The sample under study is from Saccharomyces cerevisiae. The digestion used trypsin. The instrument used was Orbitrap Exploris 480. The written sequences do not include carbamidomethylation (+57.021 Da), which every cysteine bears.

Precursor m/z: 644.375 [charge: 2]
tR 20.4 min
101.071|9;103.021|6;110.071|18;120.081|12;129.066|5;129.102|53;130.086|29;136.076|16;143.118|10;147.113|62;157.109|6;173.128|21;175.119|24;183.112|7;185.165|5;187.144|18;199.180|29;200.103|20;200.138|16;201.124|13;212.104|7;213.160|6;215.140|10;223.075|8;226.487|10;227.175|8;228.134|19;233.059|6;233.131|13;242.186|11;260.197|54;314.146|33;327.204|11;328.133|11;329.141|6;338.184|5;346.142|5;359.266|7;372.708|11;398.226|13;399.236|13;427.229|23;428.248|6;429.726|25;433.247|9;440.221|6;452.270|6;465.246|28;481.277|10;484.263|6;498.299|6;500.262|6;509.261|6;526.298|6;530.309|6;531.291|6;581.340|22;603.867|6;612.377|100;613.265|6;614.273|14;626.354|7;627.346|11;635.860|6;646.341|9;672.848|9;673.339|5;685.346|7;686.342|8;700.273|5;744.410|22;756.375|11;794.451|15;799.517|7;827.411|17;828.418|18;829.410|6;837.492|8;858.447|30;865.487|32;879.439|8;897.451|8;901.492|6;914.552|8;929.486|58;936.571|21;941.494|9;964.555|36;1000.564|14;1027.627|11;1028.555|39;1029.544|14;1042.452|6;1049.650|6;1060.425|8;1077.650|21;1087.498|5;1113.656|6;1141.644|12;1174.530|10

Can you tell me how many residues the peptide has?
Peptide length = 11 residues.

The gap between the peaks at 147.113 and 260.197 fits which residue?
It works out to 113.084, which fits leucine or isoleucine (L/I) (residue mass 113.084).

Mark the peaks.
147.113,y1
260.197,y2
359.266,y3
530.309,b4
744.410,b6
372.708,b6²⁺
858.447,b7
429.726,b7²⁺
929.486,b8
465.246,b8²⁺
1028.555,b9
1141.644,b10
129.102,y1-H2O
130.086,y1-NH3
242.186,y2-H2O
581.340,b5-CH4SO
794.451,b7-CH4SO
865.487,b8-CH4SO
964.555,b9-CH4SO
901.492,a8
1000.564,a9
612.377,precursor-CH4SO²⁺
635.860,precursor-NH3²⁺

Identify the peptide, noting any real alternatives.
* RM[Oxidation]ILDVNAVLK, 99%

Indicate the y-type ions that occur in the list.
y1, y2 and y3.